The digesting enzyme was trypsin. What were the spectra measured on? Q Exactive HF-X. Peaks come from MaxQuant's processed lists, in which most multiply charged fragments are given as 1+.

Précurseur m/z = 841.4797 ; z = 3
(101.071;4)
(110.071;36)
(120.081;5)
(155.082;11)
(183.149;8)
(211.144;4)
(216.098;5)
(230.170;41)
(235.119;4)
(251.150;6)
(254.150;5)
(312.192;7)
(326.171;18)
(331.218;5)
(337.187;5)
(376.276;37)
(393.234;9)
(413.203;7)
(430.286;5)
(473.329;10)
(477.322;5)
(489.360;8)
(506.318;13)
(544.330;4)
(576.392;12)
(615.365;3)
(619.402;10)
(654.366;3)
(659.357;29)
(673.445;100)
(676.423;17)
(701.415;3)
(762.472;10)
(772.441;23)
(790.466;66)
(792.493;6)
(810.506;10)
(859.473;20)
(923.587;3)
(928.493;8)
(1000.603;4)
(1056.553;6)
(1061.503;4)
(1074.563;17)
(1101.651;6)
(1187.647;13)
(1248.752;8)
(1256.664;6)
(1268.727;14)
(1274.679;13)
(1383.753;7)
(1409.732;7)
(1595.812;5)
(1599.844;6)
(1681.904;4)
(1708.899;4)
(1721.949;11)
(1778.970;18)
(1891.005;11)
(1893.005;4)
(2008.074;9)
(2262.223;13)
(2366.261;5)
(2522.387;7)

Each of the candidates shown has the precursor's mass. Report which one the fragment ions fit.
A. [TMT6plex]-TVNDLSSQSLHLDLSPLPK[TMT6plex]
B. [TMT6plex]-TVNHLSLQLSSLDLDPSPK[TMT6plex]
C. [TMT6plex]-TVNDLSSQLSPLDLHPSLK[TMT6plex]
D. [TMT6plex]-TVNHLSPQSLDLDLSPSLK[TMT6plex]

C, which is [TMT6plex]-TVNDLSSQLSPLDLHPSLK[TMT6plex]. Compare the matched b and y ions: 11 for A, 6 for B, 17 for C and 8 for D.

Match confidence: confident, 99%
Peak annotations: 376.276 (y1+); 489.360 (y2+); 576.392 (y3+); 673.445 (y4+); 810.506 (y5+); 923.587 (y6+); 1248.752 (y9+); 331.218 (b1+); 430.286 (b2+); 544.330 (b3+); 659.357 (b4+); 772.441 (b5+); 859.473 (b6+); 1074.563 (b8+); 1187.647 (b9+); 1274.679 (b10+); 1599.844 (b13+); 792.493 (y5-H2O+); 928.493 (b7-H2O+); 1056.553 (b8-H2O+); 1256.664 (b10-H2O+); 183.149 (internal PL-CO); 211.144 (internal PL); 216.098 (internal SQ); 235.119 (internal HP); 251.150 (internal LH); 326.171 (internal PLD); 413.203 (internal SPLD); 101.071 (Q immonium); 110.071 (H immonium); 230.170 (tag ion)